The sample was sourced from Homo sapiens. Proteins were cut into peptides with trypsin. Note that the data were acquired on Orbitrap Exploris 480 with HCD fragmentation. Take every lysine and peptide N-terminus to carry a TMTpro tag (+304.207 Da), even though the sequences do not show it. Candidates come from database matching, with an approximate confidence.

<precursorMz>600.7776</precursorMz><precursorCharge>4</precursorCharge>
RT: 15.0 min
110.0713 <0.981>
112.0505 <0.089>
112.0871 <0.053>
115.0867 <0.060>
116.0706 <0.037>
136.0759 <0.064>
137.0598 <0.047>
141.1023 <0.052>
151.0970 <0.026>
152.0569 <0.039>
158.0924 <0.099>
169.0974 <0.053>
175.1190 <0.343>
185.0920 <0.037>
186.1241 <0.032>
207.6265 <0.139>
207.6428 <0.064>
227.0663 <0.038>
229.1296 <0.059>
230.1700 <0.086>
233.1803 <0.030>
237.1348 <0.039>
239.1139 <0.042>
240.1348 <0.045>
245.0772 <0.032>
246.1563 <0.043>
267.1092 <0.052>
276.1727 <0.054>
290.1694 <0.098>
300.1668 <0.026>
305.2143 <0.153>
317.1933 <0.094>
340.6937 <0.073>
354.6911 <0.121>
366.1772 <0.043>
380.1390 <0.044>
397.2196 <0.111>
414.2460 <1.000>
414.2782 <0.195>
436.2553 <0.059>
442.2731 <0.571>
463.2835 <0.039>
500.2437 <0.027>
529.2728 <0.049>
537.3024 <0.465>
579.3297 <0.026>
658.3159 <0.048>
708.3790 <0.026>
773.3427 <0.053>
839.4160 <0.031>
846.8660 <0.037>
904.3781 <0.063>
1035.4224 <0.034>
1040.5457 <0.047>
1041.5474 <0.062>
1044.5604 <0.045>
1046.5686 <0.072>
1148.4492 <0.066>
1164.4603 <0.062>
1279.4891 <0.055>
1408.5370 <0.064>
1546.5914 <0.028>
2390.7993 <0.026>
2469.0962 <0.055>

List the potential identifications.
HHEMPREYNEDEDPAAR
Est. probability: 0.99

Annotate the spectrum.
110.0713 -> H immonium, 112.0871 -> R-NH3 immonium, 136.0759 -> Y immonium, 141.1023 -> int. PA-CO, 158.0924 -> y1-NH3, 169.0974 -> int. PA, 175.1190 -> y1, 207.6265 -> y4++, 227.0663 -> int. ED-H2O, 229.1296 -> y2-NH3, 239.1139 -> int. HE-CO, 240.1348 -> int. PAA, 245.0772 -> int. ED, 246.1563 -> y2, 267.1092 -> int. HE, 290.1694 -> b2++, 300.1668 -> y3-NH3, 305.2143 -> whole tag, 317.1933 -> y3, 354.6911 -> b3++, 397.2196 -> y4-NH3, 414.2460 -> y4, 414.2782 -> a1, 442.2731 -> b1, 500.2437 -> b9+++, 529.2728 -> y5, 579.3297 -> b2, 658.3159 -> y6, 708.3790 -> b3, 773.3427 -> y7, 839.4160 -> b4, 846.8660 -> y14++

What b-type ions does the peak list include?
b1, b2, b3, b4 and b9.

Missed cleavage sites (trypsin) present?
Missed sites: 1, after R6.

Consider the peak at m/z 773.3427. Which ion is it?
mz=773.3427; ion=y7; description=the last 7 residues (DEDPAAR), charge 1+

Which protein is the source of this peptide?
Protein Red (IK, Q13123), residues 57 to 73.